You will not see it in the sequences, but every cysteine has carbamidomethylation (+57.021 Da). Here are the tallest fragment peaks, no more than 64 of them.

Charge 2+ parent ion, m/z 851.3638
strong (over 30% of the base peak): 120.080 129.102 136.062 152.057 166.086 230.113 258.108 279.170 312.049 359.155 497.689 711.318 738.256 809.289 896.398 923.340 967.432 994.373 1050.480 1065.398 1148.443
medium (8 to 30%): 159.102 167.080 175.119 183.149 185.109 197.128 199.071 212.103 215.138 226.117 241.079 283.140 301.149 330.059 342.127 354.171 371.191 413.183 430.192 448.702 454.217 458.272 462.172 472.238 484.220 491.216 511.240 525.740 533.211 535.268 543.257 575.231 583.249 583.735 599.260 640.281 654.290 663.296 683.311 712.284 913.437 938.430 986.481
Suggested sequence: RNNS[+79.9663]GEAGGAATQELF, 0.99
Elemental formula: C66H105N22O29P
Mass error: -1.5 ppm
Backbone bonds with an ion: 8 of 15
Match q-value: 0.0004
Protein: Zinc finger protein 574 (ZNF574, Q6ZN55)
Species: Homo sapiens
Observed mass: 1700.713 Da
Termini: one end was not made by the enzyme
Order taken from the database: R1-E6, Q13-E14
Fragment annotation:
- immonium F, 120.08
- y1, 166.09
- int TQ-H2O, 212.10
- int TQ, 230.11
- int QE, 258.11
- y2, 279.17
- int ATQ-H2O, 283.14
- int ATQ, 301.15
- int TQE, 359.16
- int QEL, 371.19
- b9-H3PO4(2+), 413.18
- int ATQE, 430.19
- b10-H3PO4(2+), 448.70
- b4-H3PO4, 454.22
- b9(2+), 462.17
- int TQEL, 472.24
- b11-H3PO4(2+), 484.22
- b10(2+), 497.69
- b5-H3PO4, 511.24
- b11(2+), 533.21
- b12(2+), 583.74
- b6-H3PO4, 640.28
- b14-H3PO4(2+), 663.30
- b7-H3PO4, 711.32
- b14(2+), 712.28
- b6, 738.26
- b7, 809.29
- b10-H3PO4, 896.40
- b9, 923.34
- b11-H3PO4, 967.43
- b10, 994.37
- b11, 1065.40
- b12-H2O, 1148.44

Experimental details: Organism: Homo sapiens. The sample: material: cancer cell line. Peptides were produced with trypsin as the protease. Note that the instrument was Q Exactive Plus.